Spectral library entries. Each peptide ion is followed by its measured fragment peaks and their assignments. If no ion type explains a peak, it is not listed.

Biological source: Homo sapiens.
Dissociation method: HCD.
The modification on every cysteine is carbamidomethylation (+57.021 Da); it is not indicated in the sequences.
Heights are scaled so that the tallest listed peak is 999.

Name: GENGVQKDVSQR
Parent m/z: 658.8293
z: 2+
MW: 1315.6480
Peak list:
860.459 -> 999 "y7"
650.319 -> 707 "precursor-NH3++"
565.799 -> 612 "y10++"
732.399 -> 494 "y6"
604.303 -> 467 "y5"
358.135 -> 455 "b4"
508.776 -> 423 "y9++"
429.210 -> 318 "a5"
489.278 -> 280 "y4"
649.827 -> 246 "precursor-H2O++"
1016.547 -> 216 "y9"
159.076 -> 206 "a2"
390.210 -> 190 "y3"
828.383 -> 178 "b8"
175.118 -> 164 "y1"
959.523 -> 155 "y8"
187.071 -> 153 "b2"
557.290 -> 130 "y10-NH3++"
457.209 -> 112 "b5"
271.141 -> 108 "int NGV"
172.072 -> 108 "int NG"
422.226 -> 107 "y7-NH3++"
303.179 -> 106 "y2"
430.740 -> 94 "y7++"
421.734 -> 88 "y7-H2O++"
440.184 -> 84 "b5-NH3"
568.240 -> 83 "b6-NH3"
301.116 -> 81 "b3"
480.273 -> 60 "y8++"
341.109 -> 50 "b4-NH3"
630.333 -> 46 "y11++"
585.266 -> 45 "b6"
373.186 -> 41 "y3-NH3"
//
P(correct): 0.99

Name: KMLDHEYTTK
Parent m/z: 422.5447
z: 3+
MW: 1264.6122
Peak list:
129.102 -> 999 "y1-H2O"
110.072 -> 481 "Imm-H"
147.113 -> 370 "y1"
130.086 -> 333 "y1-NH3"
416.869 -> 330 "precursor-NH3+++"
569.263 -> 247 "y9++"
136.076 -> 180 "Imm-Y"
641.308 -> 137 "y5"
248.160 -> 136 "y2"
102.055 -> 120 "Imm-E"
512.273 -> 112 "y4"
503.750 -> 99 "y8++"
447.204 -> 96 "y7++"
104.053 -> 95 "Imm-M"
389.690 -> 92 "y6++"
893.398 -> 91 "y7"
471.225 -> 84 "b4-NH3"
101.107 -> 69 "a1"
369.165 -> 45 "b6-NH3++"
313.159 -> 40 "b5++"
349.207 -> 40 "y3"
230.151 -> 39 "y2-H2O"
//
P(correct): 0.99

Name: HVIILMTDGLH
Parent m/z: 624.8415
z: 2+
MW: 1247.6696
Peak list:
209.140 -> 999 "a2"
110.071 -> 950 "Imm-H"
156.077 -> 697 "y1"
237.135 -> 681 "b2"
1012.548 -> 434 "y9"
350.219 -> 274 "b3"
332.208 -> 240 "b3-H2O"
673.296 -> 207 "y6"
326.183 -> 192 "y3"
786.380 -> 156 "y7"
899.468 -> 141 "y8"
463.304 -> 140 "b4"
542.255 -> 124 "y5"
1111.620 -> 109 "y10"
1093.620 -> 81 "b10"
227.176 -> 64 "int II"
994.551 -> 64 "y9-H2O"
576.386 -> 62 "b5"
980.509 -> 56 "b9"
269.160 -> 53 "y2"
//
P(correct): 0.99